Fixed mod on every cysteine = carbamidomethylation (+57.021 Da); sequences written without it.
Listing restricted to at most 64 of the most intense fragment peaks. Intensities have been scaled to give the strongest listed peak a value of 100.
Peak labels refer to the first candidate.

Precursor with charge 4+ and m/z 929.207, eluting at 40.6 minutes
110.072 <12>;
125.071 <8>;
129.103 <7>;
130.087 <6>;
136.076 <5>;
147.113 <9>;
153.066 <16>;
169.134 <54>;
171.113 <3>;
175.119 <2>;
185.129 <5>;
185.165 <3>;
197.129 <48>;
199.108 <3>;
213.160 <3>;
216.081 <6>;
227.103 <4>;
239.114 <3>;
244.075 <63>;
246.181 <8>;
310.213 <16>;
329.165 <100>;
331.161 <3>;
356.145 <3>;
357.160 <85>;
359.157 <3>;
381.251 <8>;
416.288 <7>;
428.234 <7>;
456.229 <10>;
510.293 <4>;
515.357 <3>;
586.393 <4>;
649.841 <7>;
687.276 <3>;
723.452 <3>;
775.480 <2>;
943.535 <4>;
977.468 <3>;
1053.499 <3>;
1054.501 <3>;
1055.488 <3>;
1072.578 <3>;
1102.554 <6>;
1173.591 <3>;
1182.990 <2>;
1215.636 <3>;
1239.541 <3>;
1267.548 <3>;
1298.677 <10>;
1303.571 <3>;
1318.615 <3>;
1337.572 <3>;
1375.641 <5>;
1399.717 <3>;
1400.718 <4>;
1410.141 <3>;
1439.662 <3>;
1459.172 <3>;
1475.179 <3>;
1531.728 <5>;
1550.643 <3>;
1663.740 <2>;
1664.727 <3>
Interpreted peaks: y1 +K at 147.113, y2 +V at 246.181, y4 +AV at 416.288, y5 +V at 515.357, y6 +A at 586.393, y7 +H at 723.452, y9 +GY at 943.535, y10 +E at 1072.578, y12 +PE at 1298.677, y12^2+ at 649.841, y13 +T at 1399.717, y26^2+ at 1439.662, y27^2+ +A at 1475.179, y28^2+ +L at 1531.728, b2 +[Delta:H(2)C(2)]-CG at 244.075, b3 +L at 357.160, b4 +V at 456.229, y1-H2O at 129.103, y1-NH3 at 130.087, a2 at 216.081, a3 at 329.165, a4 at 428.234, int. VP-CO at 169.134, int. GL at 171.113, int. LA at 185.129, int. LV-CO at 185.165, int. VP at 197.129, int. TP at 199.108, int. LV at 213.160, int. PE at 227.103, int. LVP at 310.213, int. PEE at 356.145, int. PVLA at 381.251, int. PVLAE at 510.293, imm. H at 110.072, imm. Y at 136.076, y13 isotope at 1400.718
Possible sequences:
1. [Delta:H(2)C(2)]-CGLVPVLAENYETRPGSACVDTPEEGYHAVAVVK, 0.90
Theoretical neutral mass: 3712.7865 Da; Taxon: Equus caballus; Observed mass: 3712.799 Da; Residues the ladder does not order: C1-G2, P5-V6, E9-D21, P23-E24, G26-Y27, A31-V32

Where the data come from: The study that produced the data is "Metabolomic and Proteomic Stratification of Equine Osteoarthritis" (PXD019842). The analysed material came from Equus caballus. Sample conditions: material: synovial fluid; extract: native (no depletion). Peptides were produced with trypsin as the protease. Which instrument? Q Exactive.